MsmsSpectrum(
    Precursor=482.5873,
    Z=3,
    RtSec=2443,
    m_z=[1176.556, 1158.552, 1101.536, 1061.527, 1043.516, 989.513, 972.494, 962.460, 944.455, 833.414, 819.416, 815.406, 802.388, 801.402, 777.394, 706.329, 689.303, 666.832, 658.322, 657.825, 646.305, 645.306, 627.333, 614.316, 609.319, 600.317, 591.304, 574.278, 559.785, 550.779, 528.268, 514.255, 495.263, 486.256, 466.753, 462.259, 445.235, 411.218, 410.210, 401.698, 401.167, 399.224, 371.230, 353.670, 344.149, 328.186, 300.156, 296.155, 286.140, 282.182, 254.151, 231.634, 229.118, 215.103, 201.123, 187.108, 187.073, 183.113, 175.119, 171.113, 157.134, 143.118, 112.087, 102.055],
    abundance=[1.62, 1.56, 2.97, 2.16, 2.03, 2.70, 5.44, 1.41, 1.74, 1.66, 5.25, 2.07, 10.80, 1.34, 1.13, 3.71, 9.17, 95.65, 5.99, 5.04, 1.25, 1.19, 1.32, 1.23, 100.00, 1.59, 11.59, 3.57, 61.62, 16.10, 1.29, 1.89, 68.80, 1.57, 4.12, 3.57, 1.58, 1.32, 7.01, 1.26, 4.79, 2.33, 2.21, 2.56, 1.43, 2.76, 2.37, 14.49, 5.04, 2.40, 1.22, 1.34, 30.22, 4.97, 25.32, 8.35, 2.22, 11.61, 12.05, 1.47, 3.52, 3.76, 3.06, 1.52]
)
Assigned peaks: 175.119 [y(1) +R], 462.259 [y(3) +MR], 231.634 [y(3)++], 591.304 [y(4) +E], 296.155 [y(4)++], 706.329 [y(5) +D], 353.670 [y(5)++], 819.416 [y(6) +L], 410.210 [y(6)++], 466.753 [y(7)++ +I], 989.513 [y(8) +G], 495.263 [y(8)++], 559.785 [y(9)++ +E], 609.319 [y(10)++ +V], 666.832 [y(11)++ +D], 229.118 [b(2) +LD], 328.186 [b(3) +V], 514.255 [b(5) +EG], 627.333 [b(6) +I], 445.235 [y(3)-NH3], 574.278 [y(4)-NH3], 689.303 [y(5)-NH3], 801.402 [y(6)-H2O], 802.388 [y(6)-NH3], 401.698 [y(6)-NH3++], 972.494 [y(8)-NH3], 486.256 [y(8)-H2O++], 1101.536 [y(9)-NH3], 550.779 [y(9)-H2O++], 600.317 [y(10)-H2O++], 657.825 [y(11)-H2O++], 658.322 [y(11)-NH3++], 201.123 [a(2)], 143.118 [int. GI-CO], 171.113 [int. GI], 187.073 [int. EG], 187.108 [int. DV-CO], 215.103 [int. DV], 286.140 [int. VEG], 300.156 [int. EGI], 399.224 [int. VEGI], 401.167 [int. DVEG], 102.055 [E immonium], 112.087 [R-NH3 immonium]
Top hit: LDVEGILDEMRR
Conf.: very high
Molecular formula: C60H104N18O21S | Error: +3.9 ppm | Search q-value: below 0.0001 | Organism: Akkermansia muciniphila | Residues the ladder does not order: M10-R11

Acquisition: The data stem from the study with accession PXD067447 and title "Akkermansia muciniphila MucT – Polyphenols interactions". Organism of origin: Akkermansia muciniphila ATCC BAA-835. Experimental condition: strain: MucT (ATCC BAA-835); material: cells; medium: basal medium; treatment: vehicle control; time: 12 h. Peptides were generated by digestion with trypsin. Measured on Orbitrap Exploris 480 (HCD).